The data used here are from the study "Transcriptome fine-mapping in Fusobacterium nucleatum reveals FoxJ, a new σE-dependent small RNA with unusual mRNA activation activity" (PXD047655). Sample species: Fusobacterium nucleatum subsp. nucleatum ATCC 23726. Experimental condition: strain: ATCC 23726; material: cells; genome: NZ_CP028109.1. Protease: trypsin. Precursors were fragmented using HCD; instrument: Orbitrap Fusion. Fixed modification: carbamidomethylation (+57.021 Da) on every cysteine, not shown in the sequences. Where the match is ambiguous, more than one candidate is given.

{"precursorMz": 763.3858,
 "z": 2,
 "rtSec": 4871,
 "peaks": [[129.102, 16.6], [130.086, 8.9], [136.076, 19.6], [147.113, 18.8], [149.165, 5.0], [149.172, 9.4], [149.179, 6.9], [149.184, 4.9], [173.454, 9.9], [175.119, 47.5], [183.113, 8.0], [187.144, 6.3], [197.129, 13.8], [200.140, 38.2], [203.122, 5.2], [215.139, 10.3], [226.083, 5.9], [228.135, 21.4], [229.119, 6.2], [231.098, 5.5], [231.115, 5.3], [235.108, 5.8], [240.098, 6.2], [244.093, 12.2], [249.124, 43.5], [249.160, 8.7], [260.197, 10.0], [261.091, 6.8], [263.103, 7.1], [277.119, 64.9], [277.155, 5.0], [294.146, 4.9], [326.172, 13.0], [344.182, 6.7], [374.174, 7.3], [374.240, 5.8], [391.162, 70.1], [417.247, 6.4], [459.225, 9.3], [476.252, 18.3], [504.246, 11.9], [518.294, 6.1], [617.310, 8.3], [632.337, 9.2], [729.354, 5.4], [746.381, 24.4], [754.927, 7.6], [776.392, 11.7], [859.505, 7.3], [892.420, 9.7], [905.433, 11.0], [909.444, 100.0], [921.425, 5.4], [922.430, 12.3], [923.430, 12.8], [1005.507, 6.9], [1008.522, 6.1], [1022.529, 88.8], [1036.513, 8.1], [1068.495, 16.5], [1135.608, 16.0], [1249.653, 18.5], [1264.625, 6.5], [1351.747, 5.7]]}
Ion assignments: 136.076 immonium Y | 175.119 y1 | 187.144 internal TL-CO | 197.129 internal TL-H2O | 200.140 internal NI-CO | 215.139 internal TL | 226.083 internal EN-H2O | 228.135 internal NI | 244.093 internal EN | 249.124 a2 | 249.160 internal IY-CO | 277.119 b2 | 277.155 internal IY | 326.172 internal TLE-H2O | 344.182 internal TLE | 391.162 b3 | 417.247 y3 | 476.252 a4 | 504.246 b4 | 518.294 y4 | 632.337 y5 | 729.354 y6-NH3 | 746.381 y6 | 892.420 y7-NH3 | 909.444 y7 | 1005.507 y8-NH3 | 1022.529 y8 | 1135.608 y9 | 1249.653 y10
Proposed peptides:
1) FENIIYNNTLER: almost certain
Modified residues: none; Molecular formula: C68H104N18O22; Theoretical neutral mass: 1524.7573 Da; Backbone bonds with an ion: 9 of 11; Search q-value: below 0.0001; Protein's organism: Fusobacterium nucleatum; Observed mass: 1524.757 Da; Residues whose order the peaks leave open: F1-E2, L10-E11